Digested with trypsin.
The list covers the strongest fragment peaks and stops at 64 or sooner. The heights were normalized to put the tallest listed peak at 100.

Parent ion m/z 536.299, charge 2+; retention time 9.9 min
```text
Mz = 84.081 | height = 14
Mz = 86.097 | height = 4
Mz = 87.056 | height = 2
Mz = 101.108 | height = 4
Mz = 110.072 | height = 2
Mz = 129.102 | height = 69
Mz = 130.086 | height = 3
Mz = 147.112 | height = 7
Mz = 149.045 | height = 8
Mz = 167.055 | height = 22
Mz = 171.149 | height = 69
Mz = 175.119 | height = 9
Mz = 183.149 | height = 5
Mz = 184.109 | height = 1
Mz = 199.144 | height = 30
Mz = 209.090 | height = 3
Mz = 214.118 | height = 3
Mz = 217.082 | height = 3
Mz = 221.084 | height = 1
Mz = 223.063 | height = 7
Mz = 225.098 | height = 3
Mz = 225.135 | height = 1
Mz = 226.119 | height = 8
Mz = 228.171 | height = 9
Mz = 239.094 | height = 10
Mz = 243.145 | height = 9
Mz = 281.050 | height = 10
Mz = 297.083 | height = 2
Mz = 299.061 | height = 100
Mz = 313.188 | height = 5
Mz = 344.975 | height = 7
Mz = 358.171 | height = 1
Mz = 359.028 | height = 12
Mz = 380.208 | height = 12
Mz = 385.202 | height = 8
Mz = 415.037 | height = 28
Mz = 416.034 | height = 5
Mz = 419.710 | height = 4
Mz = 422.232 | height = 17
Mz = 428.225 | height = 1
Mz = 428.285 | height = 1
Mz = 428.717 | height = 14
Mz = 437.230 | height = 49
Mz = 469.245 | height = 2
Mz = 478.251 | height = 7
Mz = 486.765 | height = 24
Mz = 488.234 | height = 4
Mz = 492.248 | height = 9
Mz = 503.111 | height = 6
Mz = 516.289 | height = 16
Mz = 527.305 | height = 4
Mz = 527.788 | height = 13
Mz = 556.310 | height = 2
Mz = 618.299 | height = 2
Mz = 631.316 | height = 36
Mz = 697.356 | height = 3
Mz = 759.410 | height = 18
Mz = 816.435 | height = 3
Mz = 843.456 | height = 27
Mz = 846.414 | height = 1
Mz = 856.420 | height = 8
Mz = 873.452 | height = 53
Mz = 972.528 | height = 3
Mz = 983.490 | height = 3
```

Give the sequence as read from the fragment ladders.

Precursor: m/z 536.299; charge: 2+; neutral mass: 1070.583 Da.

y series from the C-terminal end, starting value H2O + H+ (19.018):
y1 175.119: +156.101 = R
y 516.289: +341.170 = a gap, left open
y 631.316: +115.027 = D
y 759.410: +128.094 = K
y 873.452: +114.042 = N
y 972.528: +99.076 = V
Subtracting the last y ion from MH+: 99.06 = V

Beginning at a proton (1.007), read the b ions from the N-terminus:
b2 199.144: +198.137 = possibly V + V
b3 313.188: +114.044 = N
b5 556.310: +243.122 = a mass that would fit D + K, or R + S

Putting the steps together: VVNKD[341.170]R. This is not a full sequence.

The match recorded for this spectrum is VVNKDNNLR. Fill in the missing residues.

NNL weighs 341.170, for the gap of 341.170.
The whole peptide comes to 1070.583 Da, against 1070.583 measured.

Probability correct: 99%
Peak annotations: 84.081 is imm. K-17 | 86.097 is imm. L/I | 87.056 is imm. N | 101.108 is imm. K | 171.149 is a2 | 175.119 is y1 | 199.144 is b2 | 214.118 is internal VN | 243.145 is internal NK | 313.188 is b3 | 358.171 is internal NKD | 380.208 is y6^2+ | 428.225 is y7-18^2+ | 428.717 is y7-17^2+ | 437.230 is y7^2+ | 478.251 is y8-17^2+ | 486.765 is y8^2+ | 516.289 is y4 | 527.788 is p-17^2+ | 556.310 is b5 | 631.316 is y5 | 759.410 is y6 | 856.420 is y7-17 | 873.452 is y7 | 972.528 is y8